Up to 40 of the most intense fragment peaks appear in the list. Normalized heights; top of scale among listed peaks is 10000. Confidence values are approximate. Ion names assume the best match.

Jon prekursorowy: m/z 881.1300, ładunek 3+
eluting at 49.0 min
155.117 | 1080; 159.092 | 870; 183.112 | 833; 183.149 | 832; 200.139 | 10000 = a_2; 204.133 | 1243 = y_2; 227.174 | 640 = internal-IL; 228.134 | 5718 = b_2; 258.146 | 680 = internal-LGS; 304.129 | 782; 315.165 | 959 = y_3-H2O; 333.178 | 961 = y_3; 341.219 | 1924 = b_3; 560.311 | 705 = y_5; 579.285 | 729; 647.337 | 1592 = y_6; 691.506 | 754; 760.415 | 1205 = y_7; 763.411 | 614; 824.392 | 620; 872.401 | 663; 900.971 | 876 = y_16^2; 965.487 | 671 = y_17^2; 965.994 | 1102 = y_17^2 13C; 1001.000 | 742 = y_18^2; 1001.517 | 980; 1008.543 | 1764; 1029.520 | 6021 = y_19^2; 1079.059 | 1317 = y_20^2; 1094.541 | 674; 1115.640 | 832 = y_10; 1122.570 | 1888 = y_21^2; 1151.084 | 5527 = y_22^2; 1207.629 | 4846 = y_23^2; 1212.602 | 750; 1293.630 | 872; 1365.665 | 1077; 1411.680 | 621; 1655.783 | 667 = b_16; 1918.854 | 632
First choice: NILGSVGAEADDDRIELLLSQVEGK
Confidence in the match: 0.99
Modifications: none | Elemental formula: C112H189N31O42 | Calculated monoisotopic mass: 2640.3606 Da | Mass error: +2.8 ppm | Explained intensity: 77%

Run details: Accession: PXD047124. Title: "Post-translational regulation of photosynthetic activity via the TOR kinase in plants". The sample is from Nicotiana benthamiana. The study asks how TOR kinase regulates the chloroplast ppGpp synthase RSH3. Proteomic runs in Nicotiana benthamiana leaves test proximity labelling of proteins by TurboID-LST8 against a TurboID-YFP control (with or without co-expressed RSH3-GFP, 30 min or 2 h biotin). They also map phosphosites on immunoprecipitated RSH3 N-terminal region-GFP after TOR inhibition with AZD-8055 or a mock control. Sample details: material: leaf; treatment: biotin labelling; time: 30 min; extract: streptavidin enrichment of biotinylated proteins. Enzymatic digestion was performed using trypsin. Instrument: Q Exactive; fragmentation: HCD.